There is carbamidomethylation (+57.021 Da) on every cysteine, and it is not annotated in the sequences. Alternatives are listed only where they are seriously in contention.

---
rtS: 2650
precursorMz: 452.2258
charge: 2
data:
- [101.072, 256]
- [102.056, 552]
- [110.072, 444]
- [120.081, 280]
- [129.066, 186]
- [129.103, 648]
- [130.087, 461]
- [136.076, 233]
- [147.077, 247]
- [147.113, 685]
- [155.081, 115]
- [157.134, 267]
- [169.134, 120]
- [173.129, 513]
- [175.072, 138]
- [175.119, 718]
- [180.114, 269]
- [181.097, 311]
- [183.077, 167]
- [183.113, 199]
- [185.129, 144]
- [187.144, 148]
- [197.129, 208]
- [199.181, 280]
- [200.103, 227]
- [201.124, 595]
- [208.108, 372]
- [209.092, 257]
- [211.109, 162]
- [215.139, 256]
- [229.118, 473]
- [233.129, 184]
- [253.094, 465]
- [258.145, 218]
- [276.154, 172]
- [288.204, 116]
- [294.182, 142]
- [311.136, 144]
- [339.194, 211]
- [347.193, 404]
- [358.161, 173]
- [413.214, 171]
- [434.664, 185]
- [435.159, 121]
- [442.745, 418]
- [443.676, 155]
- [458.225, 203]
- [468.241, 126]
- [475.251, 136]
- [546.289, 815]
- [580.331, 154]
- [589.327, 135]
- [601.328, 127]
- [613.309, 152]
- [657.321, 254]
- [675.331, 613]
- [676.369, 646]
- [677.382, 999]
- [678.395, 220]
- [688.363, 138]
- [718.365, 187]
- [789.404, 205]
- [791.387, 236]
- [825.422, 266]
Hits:
1. DLEIEER, long shot, 35%
2. VEEEAAQK, long shot, 5%
Measured neutral mass: 902.437 Da
Peak labels, taking the likeliest candidate:
102.056,immonium E
175.119,y1+
201.124,a2+
211.109,b2-H2O+
229.118,b2+
358.161,b3+
546.289,y4+
657.321,y5-H2O+
675.331,y5+

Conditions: Sample species: Homo sapiens. Sample conditions: run type: pooled QC; method: Q Exactive HF-X, label-free data-dependent acquisition, unfractionated. Enzyme used for proteolysis: trypsin. Frag. method: HCD.